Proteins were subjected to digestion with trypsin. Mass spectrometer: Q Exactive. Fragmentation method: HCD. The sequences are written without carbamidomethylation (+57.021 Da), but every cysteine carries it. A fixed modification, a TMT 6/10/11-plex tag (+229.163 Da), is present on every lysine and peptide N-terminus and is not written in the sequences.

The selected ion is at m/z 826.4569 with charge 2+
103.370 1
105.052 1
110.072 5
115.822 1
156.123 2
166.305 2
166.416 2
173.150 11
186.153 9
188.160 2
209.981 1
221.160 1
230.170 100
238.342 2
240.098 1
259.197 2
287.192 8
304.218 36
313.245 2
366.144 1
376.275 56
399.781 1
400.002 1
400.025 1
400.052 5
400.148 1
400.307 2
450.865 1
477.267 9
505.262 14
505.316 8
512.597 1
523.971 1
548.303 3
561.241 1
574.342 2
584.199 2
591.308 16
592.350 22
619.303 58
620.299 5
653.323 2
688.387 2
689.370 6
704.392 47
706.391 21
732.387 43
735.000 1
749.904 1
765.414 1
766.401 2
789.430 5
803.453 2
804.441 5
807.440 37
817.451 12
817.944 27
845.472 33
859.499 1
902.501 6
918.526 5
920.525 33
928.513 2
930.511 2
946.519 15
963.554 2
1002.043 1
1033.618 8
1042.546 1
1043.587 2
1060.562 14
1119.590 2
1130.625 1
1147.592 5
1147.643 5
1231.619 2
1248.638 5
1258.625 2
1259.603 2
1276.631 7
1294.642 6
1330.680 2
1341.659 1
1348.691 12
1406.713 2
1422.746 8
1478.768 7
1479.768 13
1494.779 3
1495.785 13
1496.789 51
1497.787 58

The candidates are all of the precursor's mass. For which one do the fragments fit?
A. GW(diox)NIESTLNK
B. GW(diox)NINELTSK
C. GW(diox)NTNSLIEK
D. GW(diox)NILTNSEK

Best fit: D

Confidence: 90%
Identified fragments:
230.170  intact tag
619.303  b3
376.275  y1
704.392  a4
732.387  b4
807.440  y5
845.472  b5
920.525  y6
817.944  parent-NH3++
592.350  y3
706.391  y4
591.308  a3
946.519  b6
505.262  b2
1060.562  b7
817.451  parent-H2O++
1348.691  y9-NH3
477.267  a2
287.192  b1
505.316  y2
1033.618  y7
1276.631  b9
689.370  y4-NH3
1147.592  b8
1147.643  y8
789.430  y5-H2O
918.526  a6
1248.638  a9
1258.625  b9-H2O
574.342  y3-H2O
259.197  a1
1259.603  b9-NH3
928.513  b6-H2O
688.387  y4-H2O
1042.546  b7-H2O
1130.625  y8-NH3